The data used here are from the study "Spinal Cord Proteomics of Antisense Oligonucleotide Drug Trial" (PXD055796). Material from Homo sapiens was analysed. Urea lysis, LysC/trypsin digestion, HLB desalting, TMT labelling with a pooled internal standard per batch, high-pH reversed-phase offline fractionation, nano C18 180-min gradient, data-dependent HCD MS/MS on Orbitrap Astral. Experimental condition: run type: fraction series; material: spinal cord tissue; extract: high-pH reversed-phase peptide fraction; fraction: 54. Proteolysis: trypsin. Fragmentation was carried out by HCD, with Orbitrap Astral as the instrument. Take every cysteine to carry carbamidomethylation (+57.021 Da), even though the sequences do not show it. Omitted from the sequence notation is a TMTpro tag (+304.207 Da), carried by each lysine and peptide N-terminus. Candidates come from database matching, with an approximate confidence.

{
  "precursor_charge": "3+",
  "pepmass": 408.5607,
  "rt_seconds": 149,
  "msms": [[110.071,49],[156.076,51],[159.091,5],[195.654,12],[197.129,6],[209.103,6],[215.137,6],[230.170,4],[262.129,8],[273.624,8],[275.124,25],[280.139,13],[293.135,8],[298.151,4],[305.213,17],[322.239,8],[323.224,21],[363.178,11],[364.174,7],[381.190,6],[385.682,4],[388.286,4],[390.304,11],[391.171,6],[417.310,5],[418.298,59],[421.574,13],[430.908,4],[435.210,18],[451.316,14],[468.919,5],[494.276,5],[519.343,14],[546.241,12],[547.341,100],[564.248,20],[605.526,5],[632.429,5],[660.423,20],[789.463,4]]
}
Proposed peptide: IELEAAHH (0.99)
Mods: only the fixed ones | Elemental formula: C48[13C]7H87N13[15N]2O16 | Theoretical neutral mass: 1222.6631 Da | Mass error: -2.3 ppm | Bonds covered: 7 of 7 | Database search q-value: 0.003 | Protein's organism: Homo sapiens | Precursor neutral mass: 1222.660 Da | Specificity: one end was not made by the enzyme
Peak annotations: 156.076: y1 +H | 293.135: y2 +H | 364.174: y3 +A | 435.210: y4 +A | 564.248: y5 +E | 418.298: b1 +I | 547.341: b2 +E | 660.423: b3 +L | 789.463: b4 +E | 275.124: y2-18 | 546.241: y5-18 | 273.624: y5-18^2 | 390.304: a1 | 519.343: a2 | 632.429: a3 | 209.103: int(AH) | 280.139: int(AAH) | 110.071: imm. H | 305.213: cleaved tag